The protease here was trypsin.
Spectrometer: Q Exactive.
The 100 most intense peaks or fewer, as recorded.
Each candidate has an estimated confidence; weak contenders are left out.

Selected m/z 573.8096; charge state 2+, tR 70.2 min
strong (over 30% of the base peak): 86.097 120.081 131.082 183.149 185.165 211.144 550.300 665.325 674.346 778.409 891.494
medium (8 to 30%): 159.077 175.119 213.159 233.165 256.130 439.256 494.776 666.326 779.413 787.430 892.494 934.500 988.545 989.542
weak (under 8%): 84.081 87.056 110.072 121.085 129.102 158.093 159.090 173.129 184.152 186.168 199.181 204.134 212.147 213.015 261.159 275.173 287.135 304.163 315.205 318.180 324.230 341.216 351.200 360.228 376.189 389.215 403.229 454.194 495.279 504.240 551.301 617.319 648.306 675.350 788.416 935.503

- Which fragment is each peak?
  y1 175.119
y2 304.163
y3 403.229
y4 550.300
y5 665.325
y6 778.409
y7 891.494
y8 988.545
y8++ 494.776
b2 159.077
b3 256.130
y1-NH3 158.093
y2-NH3 287.135
b4-H2O 351.200
a2 131.082
int(PL-CO) 183.149
int(PL) 211.144
int(PLI) 324.230
int(IDF) 376.189
int(PLID) 439.256
Imm-L/I 86.097
Imm-F 120.081
Imm-F M+1 121.085
int(PL-CO) M+1 184.152
int(PL) M+1 212.147
y8++ M+1 495.279
y4 M+1 551.301
y5 M+1 666.326
y6 M+1 779.413
y7 M+1 892.494
y8 M+1 989.542

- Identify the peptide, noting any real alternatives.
  SAPLIDFVER
Match probability: 99%
Probably co-isolated: LVFLGLDNAGK, 2+, precursor 573.83. Ions: y2 204.134, b2 213.159, y3 275.173, b3 360.228, y4 389.215, y5 504.240, y7 674.346, y8 787.430, y9 934.500